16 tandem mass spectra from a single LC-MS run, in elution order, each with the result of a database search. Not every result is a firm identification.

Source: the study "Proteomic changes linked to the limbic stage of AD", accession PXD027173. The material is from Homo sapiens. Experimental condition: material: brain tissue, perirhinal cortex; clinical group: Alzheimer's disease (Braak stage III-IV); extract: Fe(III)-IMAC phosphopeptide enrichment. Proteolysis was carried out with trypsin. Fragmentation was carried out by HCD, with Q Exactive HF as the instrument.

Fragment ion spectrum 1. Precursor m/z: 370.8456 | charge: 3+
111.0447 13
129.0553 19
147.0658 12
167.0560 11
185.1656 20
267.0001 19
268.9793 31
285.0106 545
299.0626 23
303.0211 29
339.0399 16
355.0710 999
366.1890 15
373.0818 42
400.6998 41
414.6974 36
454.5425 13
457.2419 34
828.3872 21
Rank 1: VIS(+79.97)PSEDRK [good, 90%]
Intensity explained: 6%
Bond coverage: 1 of 8
Fragment assignments:
- y6++, 366.1890
- y7-H3PO4++, 400.6998
- y8-H3PO4++, 457.2419
- a2, 185.1656

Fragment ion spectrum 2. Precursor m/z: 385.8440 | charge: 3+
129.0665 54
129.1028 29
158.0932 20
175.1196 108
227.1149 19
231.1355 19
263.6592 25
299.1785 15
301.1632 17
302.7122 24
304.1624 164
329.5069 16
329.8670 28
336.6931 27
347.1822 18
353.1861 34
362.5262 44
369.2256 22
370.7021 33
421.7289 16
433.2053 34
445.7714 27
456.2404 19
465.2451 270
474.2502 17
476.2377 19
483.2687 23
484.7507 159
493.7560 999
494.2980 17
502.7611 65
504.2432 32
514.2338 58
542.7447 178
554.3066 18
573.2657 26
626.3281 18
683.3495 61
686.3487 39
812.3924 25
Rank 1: AGSRLS(+79.97)AEER [firm, 98%]
Intensity explained: 73%
Bond coverage: 6 of 9
Fragment assignments:
- y1, 175.1196
- y2, 304.1624
- y3, 433.2053
- y4, 504.2432
- y8++, 514.2338
- y9++, 542.7447
- b2, 129.0665
- y1-NH3, 158.0932
- y5-H3PO4, 573.2657
- y6-H3PO4, 686.3487
- y7-H3PO4++, 421.7289
- y8-H3PO4++, 465.2451
- y9-H3PO4++, 493.7560
- b6-H3PO4, 554.3066
- p-H3PO4+++, 353.1861
- int(GSR), 301.1632

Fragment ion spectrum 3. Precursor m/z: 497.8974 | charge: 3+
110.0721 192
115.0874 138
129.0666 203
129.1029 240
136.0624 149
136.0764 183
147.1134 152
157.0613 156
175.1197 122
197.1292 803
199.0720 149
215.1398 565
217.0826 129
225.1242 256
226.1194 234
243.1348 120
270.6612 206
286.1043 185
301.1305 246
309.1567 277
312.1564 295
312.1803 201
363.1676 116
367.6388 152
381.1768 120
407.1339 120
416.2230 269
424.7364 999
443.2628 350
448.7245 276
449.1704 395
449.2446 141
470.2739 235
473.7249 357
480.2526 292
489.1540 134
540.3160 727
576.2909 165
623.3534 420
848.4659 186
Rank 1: ELSSEPQT(+79.97)PPAQK [firm, 99%]
Intensity explained: 55%
Bond coverage: 5 of 12
Fragment assignments:
- y1, 147.1134
- y4, 443.2628
- y5, 540.3160
- y5++, 270.6612
- y8++, 473.7249
- b2, 243.1348
- y1-H2O, 129.1029
- y6-H3PO4, 623.3534
- y6-H3PO4++, 312.1803
- y8-H3PO4, 848.4659
- y8-H3PO4++, 424.7364
- y11-H3PO4++, 576.2909
- b2-H2O, 225.1242
- b3-H2O, 312.1564
- a2, 215.1398
- int(SE-H2O), 199.0720
- int(SE), 217.0826
- int(PQ), 226.1194
- int(PQT(+79.97)), 407.1339

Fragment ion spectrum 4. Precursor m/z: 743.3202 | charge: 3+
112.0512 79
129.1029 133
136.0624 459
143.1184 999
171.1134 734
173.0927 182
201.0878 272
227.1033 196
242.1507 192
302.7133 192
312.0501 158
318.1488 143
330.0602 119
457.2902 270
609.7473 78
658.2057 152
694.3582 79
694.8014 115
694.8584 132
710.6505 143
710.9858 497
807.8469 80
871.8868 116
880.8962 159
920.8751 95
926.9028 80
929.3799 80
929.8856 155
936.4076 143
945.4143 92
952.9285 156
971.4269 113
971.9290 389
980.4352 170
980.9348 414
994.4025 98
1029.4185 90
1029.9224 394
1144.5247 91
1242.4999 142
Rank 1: AVAEEDNGSIGEETDSS(+79.97)PGRK [tentative, 60%]; alternatively AVAEEDNGSIGEETDS(+79.97)SPGRK [speculative, 15%]; alternatively AVAEEDNGSIGEET(+79.97)DSSPGRK [speculative, 10%]
Fragment assignments (top candidate):
- y4, 457.2902
- y11, 1242.4999
- y17++, 929.3799
- y19++, 1029.4185
- b2, 171.1134
- b3, 242.1507
- y1-H2O, 129.1029
- y11-H3PO4, 1144.5247
- y17-NH3++, 920.8751
- y19-H3PO4++, 980.4352
- a2, 143.1184
- p-H3PO4+++, 710.6505
- y17++ iso1, 929.8856

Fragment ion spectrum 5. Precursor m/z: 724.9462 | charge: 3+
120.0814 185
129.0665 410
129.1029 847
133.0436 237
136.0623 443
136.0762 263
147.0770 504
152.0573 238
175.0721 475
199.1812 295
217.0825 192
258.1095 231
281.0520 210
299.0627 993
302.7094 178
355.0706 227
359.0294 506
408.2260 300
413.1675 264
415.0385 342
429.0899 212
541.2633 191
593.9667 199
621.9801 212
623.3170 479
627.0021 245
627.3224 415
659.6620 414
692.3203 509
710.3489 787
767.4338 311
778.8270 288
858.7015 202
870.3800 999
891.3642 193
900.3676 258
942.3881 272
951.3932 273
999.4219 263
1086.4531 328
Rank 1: SSTSSDHFS(+79.97)ASEC(+57.02)SSQGGFK [tentative, 50%]; alternatively SSTSS(+79.97)DHFSASEC(+57.02)SSQGGFK [speculative, 20%]; alternatively SSTS(+79.97)SDHFSASEC(+57.02)SSQGGFK [speculative, 15%]; alternatively other [speculative, 15%]
Fragment assignments (top candidate):
- y4, 408.2260
- y6, 623.3170
- y7, 710.3489
- y8, 870.3800
- y9, 999.4219
- y10, 1086.4531
- b2, 175.0721
- y1-H2O, 129.1029
- y17-H3PO4++, 900.3676
- b3-H2O, 258.1095
- a2, 147.0770
- F immonium, 120.0814
- C(cam) immonium, 133.0436

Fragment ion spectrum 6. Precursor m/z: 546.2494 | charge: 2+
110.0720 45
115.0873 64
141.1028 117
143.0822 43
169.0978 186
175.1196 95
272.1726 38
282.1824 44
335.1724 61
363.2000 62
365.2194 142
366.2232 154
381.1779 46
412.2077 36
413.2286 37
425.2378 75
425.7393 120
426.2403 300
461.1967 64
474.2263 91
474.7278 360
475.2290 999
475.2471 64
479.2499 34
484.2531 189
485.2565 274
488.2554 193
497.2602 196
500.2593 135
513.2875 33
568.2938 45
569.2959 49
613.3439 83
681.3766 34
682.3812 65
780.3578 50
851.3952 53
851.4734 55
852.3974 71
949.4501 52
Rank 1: (-17.03)-QTS(+79.97)VLHTSR [tentative, 50%]; alternatively (-17.03)-QT(+79.97)SVLHTSR [tentative, 40%]
Fragment assignments (top candidate):
- y1, 175.1196
- y3, 363.2000
- y4, 500.2593
- y5, 613.3439
- b4-H3PO4, 381.1779
- p-H3PO4++, 497.2602
- H immonium, 110.0720

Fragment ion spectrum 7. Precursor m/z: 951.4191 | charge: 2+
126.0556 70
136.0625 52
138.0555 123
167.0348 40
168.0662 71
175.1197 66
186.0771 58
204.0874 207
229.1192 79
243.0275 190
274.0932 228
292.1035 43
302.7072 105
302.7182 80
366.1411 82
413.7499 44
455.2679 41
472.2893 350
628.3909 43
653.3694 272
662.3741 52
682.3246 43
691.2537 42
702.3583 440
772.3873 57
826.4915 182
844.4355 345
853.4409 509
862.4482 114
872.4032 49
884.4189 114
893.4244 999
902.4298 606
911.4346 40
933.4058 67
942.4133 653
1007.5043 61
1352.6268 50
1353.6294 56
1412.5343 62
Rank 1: EMGT(+79.97)PLADT(+79.97)PTRPVTR [firm, 99%]
Intensity explained: 42%
Bond coverage: 6 of 15
Fragment assignments:
- y1, 175.1197
- y4, 472.2893
- y5, 628.3909
- y7, 826.4915
- y8, 1007.5043
- y12++, 702.3583
- y12-H3PO4++, 653.3694
- y14-H3PO4++, 772.3873
- b6-H2O, 691.2537
- b7-H3PO4, 682.3246
- b12-H2O, 1412.5343
- p-H3PO4++, 902.4298
- p-H2O++, 942.4133

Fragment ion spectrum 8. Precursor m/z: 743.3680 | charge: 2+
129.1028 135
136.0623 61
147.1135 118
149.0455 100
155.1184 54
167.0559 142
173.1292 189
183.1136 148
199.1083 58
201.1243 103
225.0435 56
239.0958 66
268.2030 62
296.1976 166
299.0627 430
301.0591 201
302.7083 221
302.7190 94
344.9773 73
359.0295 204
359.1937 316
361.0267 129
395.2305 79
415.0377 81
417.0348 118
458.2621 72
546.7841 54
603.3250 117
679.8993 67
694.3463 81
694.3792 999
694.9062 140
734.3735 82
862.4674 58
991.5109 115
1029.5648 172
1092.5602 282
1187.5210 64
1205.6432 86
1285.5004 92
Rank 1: T(+79.97)VITEEFKVPDK [firm, 99%]
Intensity explained: 48%
Bond coverage: 7 of 11
Fragment assignments:
- y1, 147.1135
- y3, 359.1937
- y4, 458.2621
- y7, 862.4674
- y8, 991.5109
- y9, 1092.5602
- y9++, 546.7841
- y10, 1205.6432
- y10++, 603.3250
- y1-H2O, 129.1028
- b2-H3PO4, 183.1136
- b3-H3PO4, 296.1976
- b9-H3PO4, 1029.5648
- p-H3PO4++, 694.3792

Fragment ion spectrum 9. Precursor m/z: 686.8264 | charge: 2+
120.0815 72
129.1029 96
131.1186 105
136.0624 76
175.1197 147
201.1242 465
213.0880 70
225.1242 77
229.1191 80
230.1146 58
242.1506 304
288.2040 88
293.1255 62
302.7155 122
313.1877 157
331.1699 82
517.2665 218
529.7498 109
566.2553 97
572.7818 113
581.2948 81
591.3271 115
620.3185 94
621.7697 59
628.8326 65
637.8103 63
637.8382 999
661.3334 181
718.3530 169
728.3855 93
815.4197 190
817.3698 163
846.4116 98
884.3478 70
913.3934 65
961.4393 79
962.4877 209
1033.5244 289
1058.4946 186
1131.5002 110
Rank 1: LQAFSHS(+79.97)FSIR [fair, 65%]; alternatively LQAFSHSFS(+79.97)IR [speculative, 35%]
Fragment assignments (top candidate):
- y1, 175.1197
- y2, 288.2040
- y7, 913.3934
- y9, 1131.5002
- y9++, 566.2553
- b2, 242.1506
- b3, 313.1877
- y5-H3PO4, 591.3271
- y6-H3PO4, 728.3855
- y7-H3PO4, 815.4197
- y8-H3PO4, 962.4877
- y9-H3PO4, 1033.5244
- y9-H3PO4++, 517.2665
- y10-H3PO4++, 581.2948
- y10-NH3++, 621.7697
- b2-NH3, 225.1242
- p-H3PO4++, 637.8382
- int(SI), 201.1242
- F immonium, 120.0815

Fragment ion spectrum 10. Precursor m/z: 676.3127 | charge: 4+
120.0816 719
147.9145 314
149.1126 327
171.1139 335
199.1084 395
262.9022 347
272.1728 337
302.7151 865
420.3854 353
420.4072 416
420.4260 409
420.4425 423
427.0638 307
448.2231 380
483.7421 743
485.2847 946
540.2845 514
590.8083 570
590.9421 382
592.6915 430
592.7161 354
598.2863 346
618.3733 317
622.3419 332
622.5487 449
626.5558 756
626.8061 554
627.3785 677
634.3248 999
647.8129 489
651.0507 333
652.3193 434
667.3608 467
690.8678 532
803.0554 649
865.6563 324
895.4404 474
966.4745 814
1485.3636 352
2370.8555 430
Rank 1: TPS(+79.97)ELHNDNFSLSTIAEGSHPNVR [fair, 65%]; alternatively TPSELHNDNFS(+79.97)LSTIAEGSHPNVR [speculative, 15%]; alternatively T(+79.97)PSELHNDNFSLSTIAEGSHPNVR [speculative, 10%]
Fragment assignments (top candidate):
- y4, 485.2847
- y5, 622.3419
- y8, 895.4404
- y8++, 448.2231
- y9, 966.4745
- y9++, 483.7421
- y10++, 540.2845
- y11++, 590.8083
- y12++, 634.3248
- y13++, 690.8678
- y23++++, 651.0507
- b2, 199.1084
- a2, 171.1139
- F immonium, 120.0816

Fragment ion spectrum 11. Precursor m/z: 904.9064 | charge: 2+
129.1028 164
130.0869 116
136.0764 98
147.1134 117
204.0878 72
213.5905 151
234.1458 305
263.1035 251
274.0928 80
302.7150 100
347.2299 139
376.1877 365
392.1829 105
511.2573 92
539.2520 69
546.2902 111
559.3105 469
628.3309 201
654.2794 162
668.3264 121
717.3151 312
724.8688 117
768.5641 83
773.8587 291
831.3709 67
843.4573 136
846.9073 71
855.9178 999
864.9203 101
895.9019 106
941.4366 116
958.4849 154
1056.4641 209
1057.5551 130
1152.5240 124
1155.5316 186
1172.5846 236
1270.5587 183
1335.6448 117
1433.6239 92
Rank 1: FDLYDVDSKS(+79.97)PDLSK [good, 95%]
Intensity explained: 89%
Bond coverage: 11 of 14
Fragment assignments:
- y1, 147.1134
- y2, 234.1458
- y3, 347.2299
- y5, 559.3105
- y8, 941.4366
- y9, 1056.4641
- y10, 1155.5316
- y11, 1270.5587
- y12, 1433.6239
- y12++, 717.3151
- y13++, 773.8587
- y14++, 831.3709
- b2, 263.1035
- b3, 376.1877
- b4, 539.2520
- b5, 654.2794
- y1-H2O, 129.1028
- y1-NH3, 130.0869
- y6-H3PO4, 628.3309
- y8-H3PO4, 843.4573
- y9-H3PO4, 958.4849
- y10-H3PO4, 1057.5551
- y11-H3PO4, 1172.5846
- y12-H3PO4, 1335.6448
- y12-H3PO4++, 668.3264
- y13-H3PO4++, 724.8688
- b10-H3PO4, 1152.5240
- a4, 511.2573
- p-H3PO4++, 855.9178
- p-H2O++, 895.9019
- int(DLY), 392.1829
- Y immonium, 136.0764

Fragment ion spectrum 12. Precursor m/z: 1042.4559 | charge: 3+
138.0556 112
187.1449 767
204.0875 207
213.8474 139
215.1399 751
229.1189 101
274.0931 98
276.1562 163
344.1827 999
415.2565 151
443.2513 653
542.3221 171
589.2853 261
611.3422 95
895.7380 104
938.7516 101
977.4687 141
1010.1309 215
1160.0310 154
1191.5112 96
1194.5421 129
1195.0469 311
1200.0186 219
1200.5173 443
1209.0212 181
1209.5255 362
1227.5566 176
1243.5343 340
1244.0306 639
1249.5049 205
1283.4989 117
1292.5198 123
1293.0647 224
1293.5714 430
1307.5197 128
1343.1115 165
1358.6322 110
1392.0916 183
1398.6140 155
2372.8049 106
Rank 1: TLEVVS(+79.97)PSQSVTGSAGHTPYYQS(+79.97)PTDEK [fair, 65%]; alternatively TLEVVSPSQSVTGSAGHT(+79.97)PYYQS(+79.97)PTDEK [speculative, 5%]; alternatively other [speculative, 30%]
Fragment assignments (top candidate):
- y2, 276.1562
- y5, 589.2853
- y10, 1307.5197
- y22++, 1209.0212
- y23++, 1292.5198
- b2, 215.1399
- b3, 344.1827
- b4, 443.2513
- b5, 542.3221
- y22-H3PO4++, 1160.0310
- y22-H2O++, 1200.0186
- y22-NH3++, 1200.5173
- y23-H3PO4++, 1243.5343
- y24-H3PO4++, 1293.0647
- b6-H3PO4, 611.3422
- a2, 187.1449
- a4, 415.2565
- int(EV), 229.1189
- y22++ iso1, 1209.5255
- y23-H3PO4++ iso1, 1244.0306
- y24-H3PO4++ iso1, 1293.5714

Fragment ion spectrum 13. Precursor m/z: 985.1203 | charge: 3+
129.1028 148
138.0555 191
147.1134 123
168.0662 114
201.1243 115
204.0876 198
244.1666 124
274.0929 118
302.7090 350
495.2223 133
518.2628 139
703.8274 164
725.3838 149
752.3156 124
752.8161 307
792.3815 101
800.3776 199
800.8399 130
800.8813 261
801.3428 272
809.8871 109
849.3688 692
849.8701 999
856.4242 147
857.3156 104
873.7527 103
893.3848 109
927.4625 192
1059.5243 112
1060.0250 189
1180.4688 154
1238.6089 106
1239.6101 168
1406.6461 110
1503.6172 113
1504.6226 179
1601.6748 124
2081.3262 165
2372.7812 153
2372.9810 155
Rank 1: APQSLEVMAIESPPPPEPTPADC(+57.02)QS(+79.97)PK [good, 85%]; alternatively APQSLEVMAIESPPPPEPT(+79.97)PADC(+57.02)QSPK [speculative, 5%]
Intensity explained: 52%
Bond coverage: 9 of 26
Fragment assignments (top candidate):
- y1, 147.1134
- y2, 244.1666
- y10, 1180.4688
- y13, 1503.6172
- y13++, 752.3156
- y14++, 800.8399
- y15++, 849.3688
- b7, 725.3838
- b8, 856.4242
- b9, 927.4625
- y1-H2O, 129.1028
- y15-H3PO4++, 800.3776
- b12-H2O, 1238.6089
- int(PPPPE), 518.2628
- y15-H3PO4++ iso1, 800.8813
- y15++ iso1, 849.8701
- y13 iso1, 1504.6226

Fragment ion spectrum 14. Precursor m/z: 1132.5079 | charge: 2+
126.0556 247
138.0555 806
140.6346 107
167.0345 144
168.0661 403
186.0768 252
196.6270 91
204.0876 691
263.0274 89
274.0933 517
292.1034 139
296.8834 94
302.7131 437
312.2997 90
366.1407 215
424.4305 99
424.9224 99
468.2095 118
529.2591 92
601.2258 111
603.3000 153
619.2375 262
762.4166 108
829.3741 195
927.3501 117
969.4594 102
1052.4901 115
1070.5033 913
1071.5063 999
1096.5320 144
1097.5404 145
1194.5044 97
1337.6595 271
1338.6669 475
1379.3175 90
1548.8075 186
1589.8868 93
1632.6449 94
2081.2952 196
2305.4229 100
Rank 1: ES(+79.97)GTDFPIPAVPPGTDPETEK [speculative, 30%]; alternatively ESGT(+79.97)DFPIPAVPPGTDPETEK [speculative, 25%]; alternatively other [tentative, 45%]
Fragment assignments (top candidate):
- y5, 603.3000
- y10, 1070.5033
- y13, 1337.6595
- b8, 927.3501
- b11, 1194.5044
- y10-H2O, 1052.4901
- b6-H3PO4, 619.2375
- b8-H3PO4, 829.3741
- b11-H3PO4, 1096.5320
- int(PPGTD), 468.2095
- y10 iso1, 1071.5063
- b11-H3PO4 iso1, 1097.5404

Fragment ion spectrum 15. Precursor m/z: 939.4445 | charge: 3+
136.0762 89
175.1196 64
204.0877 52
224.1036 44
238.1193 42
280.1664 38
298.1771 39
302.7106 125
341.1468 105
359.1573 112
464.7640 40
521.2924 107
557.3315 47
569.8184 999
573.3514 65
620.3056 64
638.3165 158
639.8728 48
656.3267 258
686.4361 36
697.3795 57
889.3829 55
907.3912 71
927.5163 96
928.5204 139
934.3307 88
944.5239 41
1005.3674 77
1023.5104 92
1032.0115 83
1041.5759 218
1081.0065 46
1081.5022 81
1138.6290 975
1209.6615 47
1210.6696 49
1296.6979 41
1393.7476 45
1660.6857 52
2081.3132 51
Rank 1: AGTEPSLPQGSSS(+79.97)SGPSAPPEEIWVLR [speculative, 25%]; alternatively AGTEPSLPQGS(+79.97)SSSGPSAPPEEIWVLR [speculative, 25%]; alternatively AGTEPSLPQGSS(+79.97)SSGPSAPPEEIWVLR [speculative, 25%]; alternatively AGTEPSLPQGSSSS(+79.97)GPSAPPEEIWVLR [speculative, 20%]
Fragment assignments (top candidate):
- y1, 175.1196
- y4, 573.3514
- y5, 686.4361
- y7, 944.5239
- y8, 1041.5759
- y8++, 521.2924
- y9, 1138.6290
- y9++, 569.8184
- y10, 1209.6615
- y11, 1296.6979
- y12, 1393.7476
- y12++, 697.3795
- y20++, 1081.0065
- b4, 359.1573
- b7, 656.3267
- y20-H3PO4++, 1032.0115
- b4-H2O, 341.1468
- b7-H2O, 638.3165
- b18-H2O, 1660.6857
- int(PSL-H2O), 280.1664
- int(PSL), 298.1771
- y20++ iso1, 1081.5022
- y10 iso1, 1210.6696

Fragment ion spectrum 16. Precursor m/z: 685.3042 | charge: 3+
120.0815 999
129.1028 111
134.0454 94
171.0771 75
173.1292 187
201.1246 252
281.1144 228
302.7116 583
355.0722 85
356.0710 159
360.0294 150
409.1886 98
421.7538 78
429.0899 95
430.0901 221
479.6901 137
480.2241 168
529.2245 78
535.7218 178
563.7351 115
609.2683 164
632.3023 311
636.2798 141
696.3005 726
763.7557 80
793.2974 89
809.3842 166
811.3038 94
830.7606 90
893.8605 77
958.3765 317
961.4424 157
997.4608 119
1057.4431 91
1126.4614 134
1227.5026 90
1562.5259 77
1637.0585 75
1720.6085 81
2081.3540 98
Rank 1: T(+79.97)PSPSFGGFVSTLSEASM(+15.99)R [tentative, 45%]; alternatively TPS(+79.97)PSFGGFVSTLSEASM(+15.99)R [speculative, 30%]; alternatively TPSPS(+79.97)FGGFVSTLSEASM(+15.99)R [speculative, 10%]
Fragment assignments (top candidate):
- y3, 409.1886
- y4, 480.2241
- y5, 609.2683
- y6, 696.3005
- y7, 809.3842
- y9, 997.4608
- b8, 811.3038
- b9, 958.3765
- b10, 1057.4431
- y6-CH4SO, 632.3023
- b8-H2O, 793.2974
- b11-H2O, 1126.4614
- b12-H2O, 1227.5026
- int(LS-CO), 173.1292
- int(LS), 201.1246
- F immonium, 120.0815